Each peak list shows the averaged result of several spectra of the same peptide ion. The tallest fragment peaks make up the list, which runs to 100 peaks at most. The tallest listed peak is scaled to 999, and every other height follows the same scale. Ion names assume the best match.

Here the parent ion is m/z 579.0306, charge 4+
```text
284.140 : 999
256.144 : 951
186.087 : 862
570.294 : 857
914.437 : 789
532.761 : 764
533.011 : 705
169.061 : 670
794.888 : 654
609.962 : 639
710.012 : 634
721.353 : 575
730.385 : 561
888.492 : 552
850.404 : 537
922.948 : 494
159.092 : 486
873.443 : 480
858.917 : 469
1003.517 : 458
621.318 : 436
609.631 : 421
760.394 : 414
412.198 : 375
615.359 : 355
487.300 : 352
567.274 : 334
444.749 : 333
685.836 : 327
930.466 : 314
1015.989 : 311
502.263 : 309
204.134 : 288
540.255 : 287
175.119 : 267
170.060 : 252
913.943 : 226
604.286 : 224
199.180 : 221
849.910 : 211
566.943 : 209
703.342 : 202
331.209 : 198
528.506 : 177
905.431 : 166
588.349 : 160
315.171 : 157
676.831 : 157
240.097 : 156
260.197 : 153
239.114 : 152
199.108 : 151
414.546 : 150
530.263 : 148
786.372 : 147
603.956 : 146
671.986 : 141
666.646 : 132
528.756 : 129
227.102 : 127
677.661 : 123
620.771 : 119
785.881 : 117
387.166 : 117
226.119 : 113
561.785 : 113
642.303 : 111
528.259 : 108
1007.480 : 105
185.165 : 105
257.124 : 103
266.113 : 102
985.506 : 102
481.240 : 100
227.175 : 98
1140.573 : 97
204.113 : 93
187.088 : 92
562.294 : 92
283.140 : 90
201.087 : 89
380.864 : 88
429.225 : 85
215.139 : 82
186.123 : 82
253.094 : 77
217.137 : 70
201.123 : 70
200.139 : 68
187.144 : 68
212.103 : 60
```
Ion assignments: imm W at 159.092, b2-NH3 at 169.061, b2 at 186.087, y2-H2O at 186.123, b2 isotope at 187.088, int. AE at 201.087, y2 at 204.134, int. NP at 212.103, int. TH at 239.114, int. HN(+0.98) at 253.094, int. PW-CO at 256.144, int. QQ at 257.124, b3-NH3 at 266.113, b3 at 283.140, int. PW at 284.140, y3-H2O at 315.171, y10^3+ at 380.864, int. PWQ at 412.198, y11^3+ at 414.546, y8^2+ at 444.749, y13^3+ at 481.240, y9^2+ at 502.263, y14^3+ at 530.263, y18^4+ at 532.761, y18^4+ isotope at 533.011, int. PWQQ at 540.255, y10-H2O^2+ at 561.785, y10-H2O^2+ isotope at 562.294, y5 at 588.349, y11^2+ at 621.318, y12-H2O^2+ at 676.831, y17^3+ at 677.661, y12^2+ at 685.836, y18^3+ at 710.012, y13^2+ at 721.353, y7 at 760.394, y14-H2O^2+ at 785.881, y14-NH3^2+ at 786.372, y14^2+ at 794.888, y15-H2O^2+ at 849.910, y15-NH3^2+ at 850.404, y15^2+ at 858.917, y8 at 888.492, y16-H2O^2+ at 913.943, y16-NH3^2+ at 914.437, y16^2+ at 922.948, y9-H2O at 985.506, y9 at 1003.517, y17-NH3^2+ at 1007.480, y17^2+ at 1015.989, y10 at 1140.573
Proposed peptide: ANPWQQFAETHN(+0.98)KGDRVEGK (near certain)
Modifications: deamidation on N12
Formula: C100H149N31O33
Monoisotopic mass: 2312.0934 Da
Explained intensity: 66%
Backbone bonds with an ion: 14 of 19
Protein match: Small ribosomal subunit protein bS1 (rpsA, P0AG67)
Protein positions: 351-370
Protein's organism: Escherichia coli
Order not shown by the fragments: A1-N2, G14-D15, R16-E18, G19-K20

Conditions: Species sampled: Escherichia coli. The method of fragmentation was HCD.